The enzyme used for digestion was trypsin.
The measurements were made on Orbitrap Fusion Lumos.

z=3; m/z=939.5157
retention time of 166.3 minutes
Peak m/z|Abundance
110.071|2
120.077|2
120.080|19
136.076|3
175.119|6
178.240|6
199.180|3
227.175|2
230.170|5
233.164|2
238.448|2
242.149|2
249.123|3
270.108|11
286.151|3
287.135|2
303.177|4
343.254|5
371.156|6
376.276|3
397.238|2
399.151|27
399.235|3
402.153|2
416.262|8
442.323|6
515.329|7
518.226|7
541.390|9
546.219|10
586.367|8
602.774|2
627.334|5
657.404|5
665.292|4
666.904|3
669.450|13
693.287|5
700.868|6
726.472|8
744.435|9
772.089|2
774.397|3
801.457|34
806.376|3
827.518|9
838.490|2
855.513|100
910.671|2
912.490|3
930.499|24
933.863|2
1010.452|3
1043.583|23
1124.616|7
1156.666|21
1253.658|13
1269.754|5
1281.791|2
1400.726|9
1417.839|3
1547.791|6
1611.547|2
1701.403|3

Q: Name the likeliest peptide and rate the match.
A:
1. [+229.1629]-IVVQGEPGDEFFIILEGSAAVLQR (firm, 99%)

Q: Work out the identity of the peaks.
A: 175.119 is y1, 303.177 is y2, 416.262 is y3, 515.329 is y4, 586.367 is y5, 657.404 is y6, 744.435 is y7, 801.457 is y8, 930.499 is y9, 1043.583 is y10, 1156.666 is y11, 1269.754 is y12, 343.254 is b1, 442.323 is b2, 541.390 is b3, 669.450 is b4, 726.472 is b5, 855.513 is b6, 1124.616 is b9, 1253.658 is b10, 1400.726 is b11, 1547.791 is b12, 286.151 is y2-NH3, 399.235 is y3-NH3, 912.490 is y9-H2O, 838.490 is b6-NH3, 827.518 is a6, 199.180 is int(II-CO), 227.175 is int(II), 242.149 is int(LQ), 270.108 is int(PGD), 287.135 is int(GSAA), 399.151 is int(EPGD), 546.219 is int(PGDEF), 693.287 is int(PGDEFF), 120.080 is imm(F), 230.170 is whole tag

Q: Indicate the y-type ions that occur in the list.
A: y1, y2, y3, y4, y5, y6, y7, y8, y9, y10, y11 and y12.

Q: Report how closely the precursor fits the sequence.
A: m/z (calc) = 939.5180; error = -2.5 ppm.